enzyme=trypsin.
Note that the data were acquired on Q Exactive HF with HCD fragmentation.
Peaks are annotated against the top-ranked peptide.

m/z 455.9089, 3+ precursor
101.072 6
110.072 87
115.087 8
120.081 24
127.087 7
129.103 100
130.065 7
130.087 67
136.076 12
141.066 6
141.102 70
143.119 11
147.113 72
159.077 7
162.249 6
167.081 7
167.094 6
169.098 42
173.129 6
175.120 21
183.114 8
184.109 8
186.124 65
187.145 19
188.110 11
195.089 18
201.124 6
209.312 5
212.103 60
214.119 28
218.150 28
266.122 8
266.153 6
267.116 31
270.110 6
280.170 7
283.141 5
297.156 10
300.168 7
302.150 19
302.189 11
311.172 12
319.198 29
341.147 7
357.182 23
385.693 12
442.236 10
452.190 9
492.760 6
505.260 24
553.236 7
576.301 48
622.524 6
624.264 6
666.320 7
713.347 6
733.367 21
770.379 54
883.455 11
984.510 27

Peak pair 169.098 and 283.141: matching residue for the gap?
The difference is 114.043, which corresponds to asparagine (N), residue mass 114.043.

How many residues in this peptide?
Length: 14 residues.

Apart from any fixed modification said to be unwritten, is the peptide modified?
No reportable modification.

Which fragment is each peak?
{"147.11": "y_1", "218.15": "y_2", "319.20": "y_3", "505.26": "y_5", "576.30": "y_6", "357.18": "y_7 2+", "770.38": "y_8", "385.69": "y_8 2+", "883.46": "y_9", "442.24": "y_9 2+", "984.51": "y_10", "492.76": "y_10 2+", "169.10": "b_2", "283.14": "b_3", "129.10": "y_1-H2O", "130.09": "y_1-NH3", "201.12": "y_2-NH3", "141.10": "a_2", "167.09": "int(GH-CO)", "184.11": "int(PN-CO)", "186.12": "int(NV-CO)", "195.09": "int(GH)", "212.10": "int(PN)", "214.12": "int(NV)", "311.17": "int(PNV)", "110.07": "imm(H)"}

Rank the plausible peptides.
APNVTLGHAADTAK
Estimated confidence: 99%

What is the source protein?
Uncharacterized protein (AN1_LOCUS19522, A0A654FTE8), residues 67 to 80 (not unique: other genes encoding it, 1).

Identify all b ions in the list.
b2 and b3.